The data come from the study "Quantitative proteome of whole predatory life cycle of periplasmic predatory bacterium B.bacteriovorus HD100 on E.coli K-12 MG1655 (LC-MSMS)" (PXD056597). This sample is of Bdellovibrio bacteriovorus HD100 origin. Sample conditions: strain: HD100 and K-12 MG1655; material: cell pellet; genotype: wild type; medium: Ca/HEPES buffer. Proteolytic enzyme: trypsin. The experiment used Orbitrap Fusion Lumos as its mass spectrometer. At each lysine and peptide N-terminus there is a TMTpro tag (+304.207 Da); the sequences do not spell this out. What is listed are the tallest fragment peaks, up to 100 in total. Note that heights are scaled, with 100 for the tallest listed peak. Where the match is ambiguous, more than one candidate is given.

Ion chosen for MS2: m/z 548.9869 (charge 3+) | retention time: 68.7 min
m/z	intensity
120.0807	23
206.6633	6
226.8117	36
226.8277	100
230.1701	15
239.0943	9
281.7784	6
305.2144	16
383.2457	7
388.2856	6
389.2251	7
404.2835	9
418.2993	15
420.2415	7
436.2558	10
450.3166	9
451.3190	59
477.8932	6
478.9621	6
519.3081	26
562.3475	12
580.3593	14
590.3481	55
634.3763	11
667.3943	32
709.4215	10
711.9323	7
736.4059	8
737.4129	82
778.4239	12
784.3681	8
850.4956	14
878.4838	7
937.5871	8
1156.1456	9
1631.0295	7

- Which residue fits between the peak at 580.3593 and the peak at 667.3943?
  The match is serine (S): gap 87.0350, residue mass 87.0320.

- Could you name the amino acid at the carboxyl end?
  That is lysine (K).

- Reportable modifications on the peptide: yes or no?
  No, none.

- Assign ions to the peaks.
  y1 +K 451.3190
y2 +E 580.3593
y3 +S 667.3943
b1 +V 404.2835
b2 +D 519.3081
b3 +A 590.3481
b4 +F 737.4129
b5 +I 850.4956
y4-NH3 778.4239
y4-H2O 2+ 389.2251
a3 562.3475
a4 709.4215
imm F 120.0807
whole tag 305.2144

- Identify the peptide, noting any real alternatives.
  VDAFIQSEK, 0.99

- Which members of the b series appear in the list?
  b1, b2, b3, b4 and b5.